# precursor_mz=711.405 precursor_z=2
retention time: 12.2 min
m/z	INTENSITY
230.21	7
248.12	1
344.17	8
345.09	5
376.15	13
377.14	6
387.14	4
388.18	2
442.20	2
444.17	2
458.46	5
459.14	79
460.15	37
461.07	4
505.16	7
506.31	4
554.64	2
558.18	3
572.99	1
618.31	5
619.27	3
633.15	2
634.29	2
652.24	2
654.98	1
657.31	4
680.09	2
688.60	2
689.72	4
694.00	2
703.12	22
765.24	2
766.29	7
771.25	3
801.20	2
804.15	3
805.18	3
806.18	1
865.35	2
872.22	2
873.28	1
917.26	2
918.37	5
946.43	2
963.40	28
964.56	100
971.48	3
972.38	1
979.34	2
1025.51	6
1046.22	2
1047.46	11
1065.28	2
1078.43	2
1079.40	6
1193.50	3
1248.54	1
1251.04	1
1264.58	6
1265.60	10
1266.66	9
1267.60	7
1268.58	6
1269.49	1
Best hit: (tmt)-NDPTFLEK(tmt)
Probability correct: 99%
Modified residues: a TMT 6/10/11-plex tag on the N-terminus and a TMT 6/10/11-plex tag on K8; Chemical formula: C59[13C]8H106N12[15N]2O19; Calculated mass: 1420.7968 Da; Cleavages seen: 6 of 7; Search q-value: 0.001; From protein: MARVEL domain-containing protein 2 (MARVELD2, Q8N4S9)
Fragment ions: 344.17 = b1, 376.15 = y1, 459.14 = b2, 505.16 = y2, 618.31 = y3, 657.31 = b4, 703.12 = precursor-NH3^2+, 917.26 = b6, 963.40 = y6, 1078.43 = y7

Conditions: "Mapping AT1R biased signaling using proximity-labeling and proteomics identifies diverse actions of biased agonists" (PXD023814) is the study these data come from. Source species: Homo sapiens. The sample: material: cells (streptavidin-enriched proximity-labeled proteins); genotype: doxycycline-inducible AT1R-APEX overexpression; extract: biotin-streptavidin enrichment; method: TMT multiplexed labeling, Orbitrap. The peptides come from proteins digested with trypsin. The peptide ions were fragmented by CID. Low-resolution MS/MS; allow 0.5 m/z on fragment masses.